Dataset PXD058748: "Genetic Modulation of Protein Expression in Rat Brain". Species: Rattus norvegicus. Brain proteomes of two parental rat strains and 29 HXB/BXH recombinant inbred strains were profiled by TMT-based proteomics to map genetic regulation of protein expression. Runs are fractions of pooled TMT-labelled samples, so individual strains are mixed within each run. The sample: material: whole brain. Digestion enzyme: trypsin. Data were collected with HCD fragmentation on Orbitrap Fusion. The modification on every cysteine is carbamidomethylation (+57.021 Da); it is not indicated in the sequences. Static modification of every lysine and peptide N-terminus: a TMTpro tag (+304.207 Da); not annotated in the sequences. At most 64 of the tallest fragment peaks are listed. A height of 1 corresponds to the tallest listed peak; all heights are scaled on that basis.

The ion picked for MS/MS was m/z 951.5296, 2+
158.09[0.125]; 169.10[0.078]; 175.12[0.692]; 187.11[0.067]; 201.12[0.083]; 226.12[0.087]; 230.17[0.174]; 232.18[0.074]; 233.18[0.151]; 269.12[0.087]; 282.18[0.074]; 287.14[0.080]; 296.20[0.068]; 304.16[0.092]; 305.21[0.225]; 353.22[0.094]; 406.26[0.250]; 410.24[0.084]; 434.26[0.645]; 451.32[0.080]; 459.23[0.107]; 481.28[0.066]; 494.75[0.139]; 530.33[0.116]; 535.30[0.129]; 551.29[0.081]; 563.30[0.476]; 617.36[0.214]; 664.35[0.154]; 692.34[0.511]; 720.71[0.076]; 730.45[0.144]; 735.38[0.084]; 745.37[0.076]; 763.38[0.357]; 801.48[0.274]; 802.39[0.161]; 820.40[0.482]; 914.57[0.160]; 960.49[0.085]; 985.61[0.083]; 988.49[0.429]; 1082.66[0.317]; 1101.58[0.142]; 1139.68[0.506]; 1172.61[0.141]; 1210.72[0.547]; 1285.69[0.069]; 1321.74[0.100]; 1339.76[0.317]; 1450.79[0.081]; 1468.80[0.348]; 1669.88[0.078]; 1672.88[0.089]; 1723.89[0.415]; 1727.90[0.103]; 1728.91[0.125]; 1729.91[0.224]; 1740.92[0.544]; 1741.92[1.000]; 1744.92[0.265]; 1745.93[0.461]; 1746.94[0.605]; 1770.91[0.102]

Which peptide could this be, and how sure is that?
EEEAGPALALSLIER, 0.99

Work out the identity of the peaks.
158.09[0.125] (y1-NH3); 169.10[0.078] (int PA); 175.12[0.692] (y1); 187.11[0.067] (?); 201.12[0.083] (int LS); 226.12[0.087] (int AGP); 230.17[0.174] (?); 232.18[0.074] (?); 233.18[0.151] (?); 269.12[0.087] (?); 282.18[0.074] (int PAL); 287.14[0.080] (y2-NH3); 296.20[0.068] (?); 304.16[0.092] (y2); 305.21[0.225] (tag ion); 353.22[0.094] (int PALA); 406.26[0.250] (a1); 410.24[0.084] (?); 434.26[0.645] (b1); 451.32[0.080] (?); 459.23[0.107] (?); 481.28[0.066] (?); 494.75[0.139] (?); 530.33[0.116] (y4); 535.30[0.129] (a2); 551.29[0.081] (?); 563.30[0.476] (b2); 617.36[0.214] (y5); 664.35[0.154] (a3); 692.34[0.511] (b3); 720.71[0.076] (?); 730.45[0.144] (y6); 735.38[0.084] (a4); 745.37[0.076] (b4-H2O); 763.38[0.357] (b4); 801.48[0.274] (y7); 802.39[0.161] (b5-H2O); 820.40[0.482] (b5); 914.57[0.160] (y8); 960.49[0.085] (a7); 985.61[0.083] (y9); 988.49[0.429] (b7); 1082.66[0.317] (y10); 1101.58[0.142] (b8); 1139.68[0.506] (y11); 1172.61[0.141] (b9); 1210.72[0.547] (y12); 1285.69[0.069] (b10); 1321.74[0.100] (y13-H2O); 1339.76[0.317] (y13); 1450.79[0.081] (y14-H2O); 1468.80[0.348] (y14); 1669.88[0.078] (?); 1672.88[0.089] (?); 1723.89[0.415] (?); 1727.90[0.103] (?); 1728.91[0.125] (?); 1729.91[0.224] (?); 1740.92[0.544] (?); 1741.92[1.000] (?); 1744.92[0.265] (?); 1745.93[0.461] (?); 1746.94[0.605] (?); 1770.91[0.102] (?)

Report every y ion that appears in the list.
y1, y2, y4, y5, y6, y7, y8, y9, y10, y11, y12, y13 and y14.

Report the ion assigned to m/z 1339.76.
At m/z 1339.76: y13, corresponding to the last 13 residues (EAGPALALSLIER), charge 1+.